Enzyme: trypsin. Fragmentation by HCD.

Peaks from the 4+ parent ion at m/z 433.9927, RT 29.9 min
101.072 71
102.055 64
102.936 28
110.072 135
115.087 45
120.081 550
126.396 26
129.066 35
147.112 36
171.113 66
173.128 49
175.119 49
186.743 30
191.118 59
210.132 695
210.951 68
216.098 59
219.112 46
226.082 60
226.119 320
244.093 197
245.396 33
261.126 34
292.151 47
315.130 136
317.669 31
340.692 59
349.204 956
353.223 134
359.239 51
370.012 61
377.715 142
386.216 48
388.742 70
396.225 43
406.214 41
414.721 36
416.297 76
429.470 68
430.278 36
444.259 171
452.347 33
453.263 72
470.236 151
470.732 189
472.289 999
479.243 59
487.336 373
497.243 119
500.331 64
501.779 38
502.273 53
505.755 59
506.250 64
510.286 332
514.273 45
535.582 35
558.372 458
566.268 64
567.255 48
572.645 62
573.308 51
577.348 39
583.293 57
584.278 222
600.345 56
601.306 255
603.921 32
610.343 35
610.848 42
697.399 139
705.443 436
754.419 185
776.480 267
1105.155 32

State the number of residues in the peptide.
Number of residues: 15.

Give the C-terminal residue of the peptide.
Lysine, symbol K.

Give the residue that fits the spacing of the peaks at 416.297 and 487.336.
The two peaks differ by 71.039; this matches alanine (A), residue mass 71.037.

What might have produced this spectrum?
QRTQSLNEAFAALRK [99%]

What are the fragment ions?
* 101.072 = a(1)
* 102.055 = immonium E
* 120.081 = immonium F
* 147.112 = y(1)
* 191.118 = AF-28 internal
* 216.098 = QS internal
* 219.112 = AF internal
* 226.082 = NE-18 internal
* 244.093 = NE internal
* 292.151 = b(5)-18(2+)
* 315.130 = NEA internal
* 353.223 = y(6)(2+)
* 386.216 = b(3)
* 388.742 = y(7)(2+)
* 414.721 = b(7)(2+)
* 416.297 = y(3)
* 444.259 = y(8)-18(2+)
* 453.263 = y(8)(2+)
* 470.236 = b(8)-18(2+)
* 470.732 = b(8)-17(2+)
* 479.243 = b(8)(2+)
* 487.336 = y(4)
* 497.243 = b(4)-17
* 501.779 = y(9)-17(2+)
* 505.755 = b(9)-18(2+)
* 506.250 = b(9)-17(2+)
* 510.286 = y(9)(2+)
* 514.273 = b(4)
* 558.372 = y(5)
* 573.308 = a(5)
* 583.293 = b(5)-18
* 584.278 = b(5)-17
* 601.306 = b(5)
* 610.343 = y(11)(2+)
* 610.848 = y(11)(2+) M+1
* 705.443 = y(6)
* 776.480 = y(7)

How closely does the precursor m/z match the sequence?
We calculate m/z 433.9918, so the error is +2.1 ppm.

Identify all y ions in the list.
y1, y3, y4, y5, y6, y7, y8, y9 and y11.

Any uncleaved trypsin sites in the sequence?
The sequence shows 2: after R2 and R14.